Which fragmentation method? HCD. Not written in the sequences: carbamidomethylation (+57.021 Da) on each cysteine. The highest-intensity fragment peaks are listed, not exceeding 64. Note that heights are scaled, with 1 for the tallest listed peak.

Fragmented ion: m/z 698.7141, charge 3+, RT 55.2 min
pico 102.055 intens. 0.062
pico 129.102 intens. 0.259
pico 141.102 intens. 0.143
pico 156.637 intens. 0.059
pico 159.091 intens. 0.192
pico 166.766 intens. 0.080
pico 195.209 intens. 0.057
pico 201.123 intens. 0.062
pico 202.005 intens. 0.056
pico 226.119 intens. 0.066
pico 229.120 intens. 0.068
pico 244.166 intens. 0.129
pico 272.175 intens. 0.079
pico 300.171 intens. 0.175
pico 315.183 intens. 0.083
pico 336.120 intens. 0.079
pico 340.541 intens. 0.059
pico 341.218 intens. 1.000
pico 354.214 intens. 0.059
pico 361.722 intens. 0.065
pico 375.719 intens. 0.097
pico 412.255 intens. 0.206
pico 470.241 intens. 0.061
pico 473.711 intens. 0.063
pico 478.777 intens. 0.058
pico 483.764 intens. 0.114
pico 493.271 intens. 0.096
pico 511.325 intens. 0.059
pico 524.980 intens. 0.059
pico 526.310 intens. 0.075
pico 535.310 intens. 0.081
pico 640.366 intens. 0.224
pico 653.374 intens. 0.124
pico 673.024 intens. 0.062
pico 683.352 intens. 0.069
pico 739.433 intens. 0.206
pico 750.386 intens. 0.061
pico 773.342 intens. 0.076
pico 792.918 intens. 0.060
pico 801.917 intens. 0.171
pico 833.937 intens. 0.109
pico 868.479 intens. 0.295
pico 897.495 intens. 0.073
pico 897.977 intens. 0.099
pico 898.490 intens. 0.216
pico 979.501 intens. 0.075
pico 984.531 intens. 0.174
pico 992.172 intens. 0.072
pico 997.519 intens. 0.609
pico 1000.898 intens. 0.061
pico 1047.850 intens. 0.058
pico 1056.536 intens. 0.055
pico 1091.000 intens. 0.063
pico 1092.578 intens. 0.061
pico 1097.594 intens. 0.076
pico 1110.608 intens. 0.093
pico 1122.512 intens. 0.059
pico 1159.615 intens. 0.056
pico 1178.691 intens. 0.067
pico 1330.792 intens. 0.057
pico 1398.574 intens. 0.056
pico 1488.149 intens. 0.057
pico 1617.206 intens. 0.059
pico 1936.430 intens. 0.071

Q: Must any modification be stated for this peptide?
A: No reportable modification.

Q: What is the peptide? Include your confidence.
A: LWKPGAPFSIEEVEVAPPK (confidence 99%)

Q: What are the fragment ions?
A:
ion	m/z
E immonium	102.055
y1-H2O	129.102
W immonium	159.091
int SI	201.123
int PGA	226.119
int EV	229.120
y2	244.166
a2	272.175
b2	300.171
int WK	315.183
y3	341.218
int KPGA	354.214
b7(2+)	375.719
y4	412.255
int PGAPF	470.241
b9-H2O(2+)	483.764
y5	511.325
y6	640.366
b6	653.374
y7	739.433
y16(2+)	833.937
y8	868.479
b8	897.495
y17(2+)	897.977
y9-H2O	979.501
b9	984.531
y9	997.519
y10	1110.608

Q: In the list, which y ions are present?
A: y2, y3, y4, y5, y6, y7, y8, y9, y10, y16 and y17.

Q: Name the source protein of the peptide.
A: Alcohol dehydrogenase 6 (ADH6, P28332), residues 15 to 33.

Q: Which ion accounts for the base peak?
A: The ion y3 accounts for m/z 341.218: the last 3 residues (PPK), charge 1+.

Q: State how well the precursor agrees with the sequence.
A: m/z (calc) = 698.7139; error = +0.4 ppm.